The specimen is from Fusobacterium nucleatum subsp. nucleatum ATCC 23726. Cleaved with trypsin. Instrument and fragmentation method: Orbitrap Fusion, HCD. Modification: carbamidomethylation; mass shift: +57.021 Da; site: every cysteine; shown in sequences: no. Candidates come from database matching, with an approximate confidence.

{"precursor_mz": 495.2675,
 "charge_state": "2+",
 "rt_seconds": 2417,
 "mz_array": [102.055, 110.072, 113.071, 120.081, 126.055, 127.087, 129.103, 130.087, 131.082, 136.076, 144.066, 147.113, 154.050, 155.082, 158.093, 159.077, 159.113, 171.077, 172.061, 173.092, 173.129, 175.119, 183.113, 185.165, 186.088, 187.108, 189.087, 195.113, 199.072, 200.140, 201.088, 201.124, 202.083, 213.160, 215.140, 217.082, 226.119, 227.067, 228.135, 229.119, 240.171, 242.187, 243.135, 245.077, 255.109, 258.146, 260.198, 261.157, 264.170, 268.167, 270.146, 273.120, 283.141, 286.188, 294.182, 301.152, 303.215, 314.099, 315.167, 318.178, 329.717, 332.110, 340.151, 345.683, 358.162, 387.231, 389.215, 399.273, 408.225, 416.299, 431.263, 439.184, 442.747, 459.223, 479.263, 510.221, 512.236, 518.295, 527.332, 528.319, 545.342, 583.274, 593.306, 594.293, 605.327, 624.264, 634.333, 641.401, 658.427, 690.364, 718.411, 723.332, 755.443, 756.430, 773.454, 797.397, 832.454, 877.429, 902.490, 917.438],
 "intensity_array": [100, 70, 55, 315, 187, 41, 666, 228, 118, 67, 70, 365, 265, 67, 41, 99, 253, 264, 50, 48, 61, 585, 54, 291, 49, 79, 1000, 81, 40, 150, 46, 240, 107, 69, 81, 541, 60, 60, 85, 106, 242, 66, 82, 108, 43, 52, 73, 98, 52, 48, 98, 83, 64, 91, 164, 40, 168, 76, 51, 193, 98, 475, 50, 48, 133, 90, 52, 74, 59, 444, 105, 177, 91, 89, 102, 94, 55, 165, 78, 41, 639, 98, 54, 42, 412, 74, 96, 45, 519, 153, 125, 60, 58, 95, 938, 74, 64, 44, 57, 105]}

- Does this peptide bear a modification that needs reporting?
  Nope.

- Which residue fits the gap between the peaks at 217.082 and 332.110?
  The observed gap, 115.028, agrees with the residue mass of aspartate (D), 115.027.

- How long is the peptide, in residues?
  The peptide has 8 residues.

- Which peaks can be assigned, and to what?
  175.12 (y1) | 303.22 (y2) | 416.30 (y3) | 545.34 (y4) | 658.43 (y5) | 329.72 (y5++) | 773.45 (y6) | 387.23 (y6++) | 902.49 (y7) | 217.08 (b2) | 332.11 (b3) | 158.09 (y1-NH3) | 286.19 (y2-NH3) | 399.27 (y3-NH3) | 527.33 (y4-H2O) | 528.32 (y4-NH3) | 264.17 (y4-H2O++) | 641.40 (y5-NH3) | 755.44 (y6-H2O) | 756.43 (y6-NH3) | 442.75 (y7-H2O++) | 199.07 (b2-H2O) | 314.10 (b3-H2O) | 189.09 (a2) | 201.12 (int. DL-CO) | 215.14 (int. LE-CO) | 227.07 (int. ED-H2O) | 229.12 (int. DL) | 242.19 (int. LK) | 243.14 (int. LE) | 245.08 (int. ED) | 340.15 (int. EDL-H2O) | 358.16 (int. EDL) | 102.06 (Imm-E)

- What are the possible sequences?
  SEDLELKR, very strong, 99%
Probable second peptide in the scan: ASNLSSLGNK (2+), giving 147.11 (y1) | 159.08 (b2) | 261.16 (y2) | 273.12 (b3) | 318.18 (y3) | 431.26 (y4) | 518.30 (y5) | 605.33 (y6) | 718.41 (y7) | 832.45 (y8)